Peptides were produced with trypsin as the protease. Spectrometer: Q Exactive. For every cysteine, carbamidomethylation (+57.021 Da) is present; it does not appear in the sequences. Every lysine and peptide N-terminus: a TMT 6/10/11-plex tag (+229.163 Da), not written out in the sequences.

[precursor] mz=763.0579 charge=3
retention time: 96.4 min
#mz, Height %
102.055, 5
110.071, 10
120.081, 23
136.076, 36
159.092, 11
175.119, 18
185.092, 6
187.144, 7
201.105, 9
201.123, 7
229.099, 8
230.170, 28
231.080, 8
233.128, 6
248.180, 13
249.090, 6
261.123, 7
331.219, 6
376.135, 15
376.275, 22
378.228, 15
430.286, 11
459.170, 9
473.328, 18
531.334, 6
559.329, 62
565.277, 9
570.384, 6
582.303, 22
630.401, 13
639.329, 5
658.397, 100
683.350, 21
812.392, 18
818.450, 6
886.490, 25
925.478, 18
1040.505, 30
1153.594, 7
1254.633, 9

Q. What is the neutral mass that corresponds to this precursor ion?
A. 2286.152 Da; that is (m/z − 1.00728) times 3.

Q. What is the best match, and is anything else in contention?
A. TVEVPMM[+15.9949]TLDLETPYFR
Confidence in the match: 95%

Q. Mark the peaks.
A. 175.119 [y1] | 582.303 [y4] | 683.350 [y5] | 812.392 [y6] | 925.478 [y7] | 1040.505 [y8] | 1153.594 [y9] | 1254.633 [y10] | 331.219 [b1] | 430.286 [b2] | 559.329 [b3] | 658.397 [b4] | 886.490 [b6] | 565.277 [y4-NH3] | 531.334 [a3] | 630.401 [a4] | 201.105 [internal PM-CO] | 229.099 [internal PM] | 231.080 [internal M[+15.9949]T-H2O] | 233.128 [internal PY-CO] | 249.090 [internal M[+15.9949]T] | 261.123 [internal PY] | 376.135 [internal PMM[+15.9949]] | 102.055 [imm(E)] | 120.081 [imm(F)] | 136.076 [imm(Y)] | 230.170 [tag ion]

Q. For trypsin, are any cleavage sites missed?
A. No missed cleavages.

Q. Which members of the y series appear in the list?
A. y1, y4, y5, y6, y7, y8, y9 and y10.